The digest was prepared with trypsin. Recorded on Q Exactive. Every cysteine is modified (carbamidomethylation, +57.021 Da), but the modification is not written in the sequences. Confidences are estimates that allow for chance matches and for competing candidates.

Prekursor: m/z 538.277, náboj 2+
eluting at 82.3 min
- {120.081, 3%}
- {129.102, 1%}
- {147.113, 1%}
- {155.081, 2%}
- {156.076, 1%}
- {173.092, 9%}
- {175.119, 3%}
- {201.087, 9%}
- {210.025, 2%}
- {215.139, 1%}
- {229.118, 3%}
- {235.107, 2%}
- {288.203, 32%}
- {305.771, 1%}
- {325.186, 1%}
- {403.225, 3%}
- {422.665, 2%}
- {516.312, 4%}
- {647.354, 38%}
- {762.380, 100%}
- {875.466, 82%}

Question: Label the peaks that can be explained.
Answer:
a2: 173.092
y1: 175.119
b2: 201.087
int(ID): 229.118
y2: 288.203
y3: 403.225
y4: 516.312
y5: 647.354
y6: 762.380
y7: 875.466

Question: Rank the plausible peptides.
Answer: AEIDMLDIR
Match confidence: 0.99

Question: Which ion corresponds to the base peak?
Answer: Peak at m/z 762.380, assigned y6: the last 6 residues (DMLDIR), charge 1+.

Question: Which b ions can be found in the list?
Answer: b2.

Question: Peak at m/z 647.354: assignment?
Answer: m/z 647.354 is y5: the last 5 residues (MLDIR), charge 1+.

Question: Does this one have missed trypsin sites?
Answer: No site was missed.